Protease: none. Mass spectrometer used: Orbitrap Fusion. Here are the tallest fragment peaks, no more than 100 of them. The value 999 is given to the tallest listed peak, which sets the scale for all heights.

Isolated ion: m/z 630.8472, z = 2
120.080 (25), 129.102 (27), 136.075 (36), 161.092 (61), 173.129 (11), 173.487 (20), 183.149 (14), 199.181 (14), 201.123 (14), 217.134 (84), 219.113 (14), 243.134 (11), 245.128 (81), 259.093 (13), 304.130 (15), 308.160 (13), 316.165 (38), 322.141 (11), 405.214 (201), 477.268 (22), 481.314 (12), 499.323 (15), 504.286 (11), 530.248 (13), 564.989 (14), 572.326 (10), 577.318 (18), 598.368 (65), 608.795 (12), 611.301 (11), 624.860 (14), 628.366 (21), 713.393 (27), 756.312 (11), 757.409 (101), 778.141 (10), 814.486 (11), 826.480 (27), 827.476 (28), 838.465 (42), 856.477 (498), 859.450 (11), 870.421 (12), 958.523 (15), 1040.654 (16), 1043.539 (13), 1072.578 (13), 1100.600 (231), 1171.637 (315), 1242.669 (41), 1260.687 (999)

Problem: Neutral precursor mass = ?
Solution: 1259.680 Da [(m/z − 1.00728) × 2].

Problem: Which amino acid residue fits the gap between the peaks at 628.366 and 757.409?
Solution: The peaks are 129.043 apart, matching glutamate (E) with residue mass 129.043.

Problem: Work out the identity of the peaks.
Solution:
m/z 161.092: y2 +AA
m/z 308.160: y3 +F
m/z 405.214: y4 +P
m/z 504.286: y5 +V
m/z 499.323: b5
m/z 628.366: b6 +E
m/z 757.409: b7 +E
m/z 856.477: b8 +V
m/z 477.268: b9^2 +P
m/z 1100.600: b10 +F
m/z 1171.637: b11 +A
m/z 481.314: b5-H2O
m/z 838.465: b8-H2O
m/z 577.318: b11-H2O^2
m/z 1260.687: precursor
m/z 173.129: internal SL-CO
m/z 201.123: internal SL
m/z 217.134: internal PF-CO
m/z 219.113: internal FA
m/z 243.134: internal LE
m/z 245.128: internal PF
m/z 259.093: internal EE
m/z 316.165: internal PFA
m/z 120.080: Imm-F

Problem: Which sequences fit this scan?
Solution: KVASLEEVPFAA
Estimated probability: 99%

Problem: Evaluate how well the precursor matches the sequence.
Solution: A theoretical m/z of 630.8454 puts the error at +2.9 ppm.

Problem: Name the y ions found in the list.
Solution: y2, y3, y4 and y5.

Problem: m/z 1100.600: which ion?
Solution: The peak at m/z 1100.600 belongs to b10, i.e. the first 10 residues (KVASLEEVPF), charge 1+.

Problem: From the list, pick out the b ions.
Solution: b5, b6, b7, b8, b9, b10 and b11.